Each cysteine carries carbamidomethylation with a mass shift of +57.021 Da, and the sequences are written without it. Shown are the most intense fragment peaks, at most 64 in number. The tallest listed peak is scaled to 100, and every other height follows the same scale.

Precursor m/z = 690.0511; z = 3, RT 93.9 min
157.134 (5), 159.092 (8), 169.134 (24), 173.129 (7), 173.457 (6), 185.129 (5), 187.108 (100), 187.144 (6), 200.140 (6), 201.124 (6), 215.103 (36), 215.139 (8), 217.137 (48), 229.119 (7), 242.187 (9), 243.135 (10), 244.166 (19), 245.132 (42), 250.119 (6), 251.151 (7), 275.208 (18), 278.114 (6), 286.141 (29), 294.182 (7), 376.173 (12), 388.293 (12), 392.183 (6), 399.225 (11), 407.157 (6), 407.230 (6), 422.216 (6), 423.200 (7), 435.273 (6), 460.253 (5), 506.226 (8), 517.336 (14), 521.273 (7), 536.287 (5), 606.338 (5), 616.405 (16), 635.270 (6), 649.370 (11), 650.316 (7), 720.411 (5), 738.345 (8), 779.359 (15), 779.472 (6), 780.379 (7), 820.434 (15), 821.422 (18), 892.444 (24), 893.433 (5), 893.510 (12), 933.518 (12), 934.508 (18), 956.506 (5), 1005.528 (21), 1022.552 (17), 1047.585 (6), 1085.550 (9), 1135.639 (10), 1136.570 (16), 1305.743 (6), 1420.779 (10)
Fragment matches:
275.21: y2
388.29: y3
517.34: y4
616.41: y5
779.47: y6
893.51: y7
1022.55: y8
1135.64: y9
1305.74: y11
215.10: b2
286.14: b3
399.23: b4
649.37: b6
820.43: b8
933.52: b9
1005.53: y8-NH3
187.11: a2
157.13: int(AL-CO)
185.13: int(AL)
201.12: int(VE-CO)
215.14: int(IE-CO)
229.12: int(VE)
242.19: int(IK)
243.14: int(IE)
250.12: int(NY-CO)
251.15: int(IH)
278.11: int(NY)
392.18: int(YVE)
407.16: int(ENY)
422.22: int(IHNG)
435.27: int(ALIH)
506.23: int(ENYV)
Best match: DVALIHNGIIENYVEIKK (0.99)
Calculated monoisotopic mass: 2067.1364 Da
Mass error: -2.4 ppm
Share of listed intensity explained: 54%
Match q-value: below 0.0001
From protein: Glutamine--fructose-6-phosphate aminotransferase [isomerizing] (glmS, Q8RG65)
Location: 95-112
Observed mass: 2067.131 Da

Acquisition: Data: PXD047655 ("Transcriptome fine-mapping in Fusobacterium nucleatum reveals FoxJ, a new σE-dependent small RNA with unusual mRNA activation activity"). Source organism: Fusobacterium nucleatum subsp. nucleatum ATCC 23726. Recorded for this sample: strain: ATCC 23726; material: cells; genome: NZ_CP028109.1. The protein sample was treated with trypsin for digestion. Recorded with HCD fragmentation (instrument: Orbitrap Fusion).